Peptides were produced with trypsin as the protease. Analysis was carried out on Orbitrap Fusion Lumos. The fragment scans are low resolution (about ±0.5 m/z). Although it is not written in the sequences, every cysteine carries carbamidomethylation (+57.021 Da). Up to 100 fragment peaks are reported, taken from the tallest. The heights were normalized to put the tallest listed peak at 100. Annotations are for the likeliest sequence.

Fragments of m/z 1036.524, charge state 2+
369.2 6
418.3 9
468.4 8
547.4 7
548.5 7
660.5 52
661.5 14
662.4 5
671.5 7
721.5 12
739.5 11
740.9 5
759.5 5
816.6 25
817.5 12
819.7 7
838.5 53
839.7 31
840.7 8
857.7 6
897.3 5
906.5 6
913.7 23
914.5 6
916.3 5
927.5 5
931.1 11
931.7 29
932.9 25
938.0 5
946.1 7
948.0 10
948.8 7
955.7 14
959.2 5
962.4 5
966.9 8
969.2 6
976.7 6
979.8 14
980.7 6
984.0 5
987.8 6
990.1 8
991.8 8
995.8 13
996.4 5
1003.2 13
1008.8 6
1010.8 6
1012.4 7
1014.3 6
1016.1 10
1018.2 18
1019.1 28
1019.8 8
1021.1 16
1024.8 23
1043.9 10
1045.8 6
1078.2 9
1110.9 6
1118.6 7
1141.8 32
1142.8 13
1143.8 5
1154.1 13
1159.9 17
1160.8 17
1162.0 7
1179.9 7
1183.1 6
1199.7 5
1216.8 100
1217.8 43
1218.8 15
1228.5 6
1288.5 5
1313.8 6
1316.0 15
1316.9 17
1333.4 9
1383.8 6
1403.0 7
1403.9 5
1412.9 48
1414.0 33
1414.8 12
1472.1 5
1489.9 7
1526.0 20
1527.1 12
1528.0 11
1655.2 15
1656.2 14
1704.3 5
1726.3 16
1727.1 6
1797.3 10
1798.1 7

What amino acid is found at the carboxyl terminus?
The residue is lysine (K).

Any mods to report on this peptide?
Affirmative: acetylation on the N-terminus.

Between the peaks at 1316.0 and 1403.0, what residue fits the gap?
Gap of 87.0 observed, consistent with residue mass 87.0 for serine (S).

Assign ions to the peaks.
* 418.3 = y4
* 547.4 = y5 +E
* 660.5 = y6 +L
* 759.5 = y7 +V
* 816.6 = y8 +G
* 931.7 = y9 +D
* 1159.9 = y11 +DL
* 1216.8 = y12 +G
* 1316.0 = y13 +V
* 1403.0 = y14 +S
* 1489.9 = y15 +S
* 468.4 = b5
* 913.7 = b10
* 1141.8 = b12 +DL
* 1313.8 = b14 +DG
* 1412.9 = b15 +V
* 1526.0 = b16 +L
* 1655.2 = b17 +E
* 739.5 = b8-H2O
* 838.5 = b9-H2O
* 1010.8 = b11-H2O
* 661.5 = y6 13C
* 817.5 = y8 13C
* 839.7 = b9-H2O 13C
* 914.5 = b10 13C
* 1217.8 = y12 13C
* 1403.9 = y14 13C
* 1414.0 = b15 13C
* 1527.1 = b16 13C
* 1656.2 = b17 13C

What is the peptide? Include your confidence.
(ac)-AAAIVDSSVGDLDGVLEAAEK
ID confidence: 99%
Competing matches: n/a

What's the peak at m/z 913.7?
The peak at m/z 913.7 is the ion b10, which here means the first 10 residues (AAAIVDSSVG), charge 1+.

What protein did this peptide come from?
Thioredoxin domain-containing protein (SELMODRAFT_134020, D8T7U3), residues 2 to 22 (other genes whose proteins hold it: 1).

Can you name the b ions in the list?
b5, b10, b12, b14, b15, b16 and b17.

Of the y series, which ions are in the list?
y4, y5, y6, y7, y8, y9, y11, y12, y13, y14 and y15.